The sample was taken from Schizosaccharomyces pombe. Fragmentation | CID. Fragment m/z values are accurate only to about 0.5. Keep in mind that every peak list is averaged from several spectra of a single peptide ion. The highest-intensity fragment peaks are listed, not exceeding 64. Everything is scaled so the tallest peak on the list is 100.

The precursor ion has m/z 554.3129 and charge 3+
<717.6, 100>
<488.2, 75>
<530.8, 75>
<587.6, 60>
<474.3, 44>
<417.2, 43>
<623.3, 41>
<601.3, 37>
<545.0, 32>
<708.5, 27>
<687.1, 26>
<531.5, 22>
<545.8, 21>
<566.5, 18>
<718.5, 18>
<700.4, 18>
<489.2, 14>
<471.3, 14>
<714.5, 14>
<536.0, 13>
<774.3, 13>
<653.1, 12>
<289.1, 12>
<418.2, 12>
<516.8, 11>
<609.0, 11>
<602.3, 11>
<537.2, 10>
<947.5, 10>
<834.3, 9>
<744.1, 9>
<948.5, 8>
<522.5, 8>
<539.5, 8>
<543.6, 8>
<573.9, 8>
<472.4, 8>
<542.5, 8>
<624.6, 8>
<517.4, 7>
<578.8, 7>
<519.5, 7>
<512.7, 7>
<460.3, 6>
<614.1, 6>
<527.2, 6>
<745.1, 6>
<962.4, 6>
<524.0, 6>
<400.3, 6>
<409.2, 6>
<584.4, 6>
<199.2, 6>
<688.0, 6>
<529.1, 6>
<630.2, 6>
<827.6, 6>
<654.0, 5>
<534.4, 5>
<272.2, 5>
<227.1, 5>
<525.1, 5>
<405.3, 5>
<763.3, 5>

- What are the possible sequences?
  * NAHAAQGIAIILAQNR, confident, 99%

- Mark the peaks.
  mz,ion
272.2,y2-NH3
289.1,y2
417.2,y3
418.2,y3 iso1
474.3,b10++
488.2,y4
489.2,y4 iso1
530.8,b11++
587.6,b12++
601.3,y5
602.3,y5 iso1
623.3,b13++
687.1,b14++
714.5,y6
744.1,b15++
763.3,b8
774.3,y15++
827.6,y7
834.3,b9
947.5,b10

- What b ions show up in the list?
  b8, b9, b10, b11, b12, b13, b14 and b15.

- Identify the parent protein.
  Tetratricopeptide repeat protein 1 (tpr1, O42668), residues 667 to 682.

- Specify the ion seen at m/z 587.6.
  Peak m/z 587.6 -> b12++: the first 12 residues (NAHAAQGIAIIL), charge 2+.